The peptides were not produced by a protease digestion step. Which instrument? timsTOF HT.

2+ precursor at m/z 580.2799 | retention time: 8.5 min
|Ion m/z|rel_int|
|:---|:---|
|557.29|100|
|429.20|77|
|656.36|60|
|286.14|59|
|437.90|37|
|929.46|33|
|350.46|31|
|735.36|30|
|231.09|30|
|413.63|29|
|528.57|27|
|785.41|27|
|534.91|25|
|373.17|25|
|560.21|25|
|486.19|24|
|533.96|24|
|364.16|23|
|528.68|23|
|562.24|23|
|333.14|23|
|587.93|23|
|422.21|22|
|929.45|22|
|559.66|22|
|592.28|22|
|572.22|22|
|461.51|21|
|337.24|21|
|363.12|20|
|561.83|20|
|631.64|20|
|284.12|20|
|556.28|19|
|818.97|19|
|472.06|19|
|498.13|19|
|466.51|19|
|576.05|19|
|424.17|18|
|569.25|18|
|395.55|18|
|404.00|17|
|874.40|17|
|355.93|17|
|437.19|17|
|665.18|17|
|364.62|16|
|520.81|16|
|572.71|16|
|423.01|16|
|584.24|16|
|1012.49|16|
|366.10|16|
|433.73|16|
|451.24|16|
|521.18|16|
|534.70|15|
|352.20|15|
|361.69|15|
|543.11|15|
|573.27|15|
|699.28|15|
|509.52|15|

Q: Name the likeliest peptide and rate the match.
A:
  ETSGEVKPPSE (99%)

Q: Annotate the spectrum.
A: 429.20: y4, 557.29: y5, 656.36: y6, 785.41: y7, 929.46: y9, 231.09: b2, 1012.49: b10, 486.19: b5-H2O, 286.14: int. GEV, 373.17: int. SGEV

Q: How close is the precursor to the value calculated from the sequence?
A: m/z calculated: 580.2775. Resulting error: +4.1 ppm.